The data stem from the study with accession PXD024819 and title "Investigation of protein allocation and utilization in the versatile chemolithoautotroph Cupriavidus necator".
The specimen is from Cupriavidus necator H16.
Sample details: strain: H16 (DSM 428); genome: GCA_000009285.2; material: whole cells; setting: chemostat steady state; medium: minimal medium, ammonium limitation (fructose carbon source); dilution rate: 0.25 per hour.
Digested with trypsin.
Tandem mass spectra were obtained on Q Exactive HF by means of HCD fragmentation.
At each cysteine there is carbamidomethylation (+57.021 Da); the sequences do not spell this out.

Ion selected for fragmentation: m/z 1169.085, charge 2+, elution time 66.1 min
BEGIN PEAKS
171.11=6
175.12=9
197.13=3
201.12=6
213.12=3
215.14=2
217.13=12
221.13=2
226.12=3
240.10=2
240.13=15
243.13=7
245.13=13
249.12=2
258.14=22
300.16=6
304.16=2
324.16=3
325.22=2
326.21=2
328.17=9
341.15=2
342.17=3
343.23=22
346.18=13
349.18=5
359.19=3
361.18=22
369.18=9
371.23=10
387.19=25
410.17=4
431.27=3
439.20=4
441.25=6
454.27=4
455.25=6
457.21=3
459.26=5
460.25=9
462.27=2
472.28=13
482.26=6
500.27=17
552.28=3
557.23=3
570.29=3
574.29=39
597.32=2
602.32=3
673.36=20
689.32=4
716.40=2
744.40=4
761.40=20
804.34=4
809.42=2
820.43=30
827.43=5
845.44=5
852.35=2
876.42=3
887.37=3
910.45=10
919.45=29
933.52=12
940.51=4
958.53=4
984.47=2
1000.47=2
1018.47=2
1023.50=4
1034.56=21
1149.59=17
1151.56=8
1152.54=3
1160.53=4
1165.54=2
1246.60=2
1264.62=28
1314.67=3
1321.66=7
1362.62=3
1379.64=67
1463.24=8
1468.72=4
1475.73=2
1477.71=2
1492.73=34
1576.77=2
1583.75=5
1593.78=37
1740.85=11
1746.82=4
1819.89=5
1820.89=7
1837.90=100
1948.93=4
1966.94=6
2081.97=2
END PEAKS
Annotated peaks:
  171.11 int(GL)
  175.12 y1
  197.13 int(TI-H2O)
  201.12 b2
  215.14 int(TI)
  217.13 int(PF-CO)
  221.13 int(FT-CO)
  240.13 b3-H2O
  243.13 int(LE)
  245.13 int(PF)
  249.12 int(FT)
  258.14 b3
  300.16 int(GLE)
  304.16 y2
  328.17 int(PFT-H2O)
  343.23 a4
  346.18 int(PFT)
  361.18 y3
  371.23 b4
  387.19 int(SGLE)
  459.26 int(PFTI)
  460.25 y4
  472.28 a5
  482.26 b5-H2O
  500.27 b5
  574.29 y5
  597.32 b6
  673.36 y6
  689.32 int(PFTIDD)
  716.40 a7
  744.40 b7
  820.43 y7
  827.43 b8-H2O
  845.44 b8
  910.45 y16-H2O++
  919.45 y16++
  933.52 y8
  940.51 b9-H2O
  958.53 b9
  1034.56 y9
  1149.59 y10
  1246.60 y11-H2O
  1264.62 y11
  1362.62 y12-NH3
  1379.64 y12
  1492.73 y13
  1593.78 y14
  1740.85 y15
  1819.89 y16-H2O
  1820.89 y16-H2O 13C
  1837.90 y16
  1948.93 y17-H2O
  1966.94 y17
Top hit: LSGLEPFTIDDDTLFVNVGER, near certain
Modified residues: none; Cleavages seen: 19 of 20; Protein's organism: Cupriavidus necator; Neutral mass: 2336.155 Da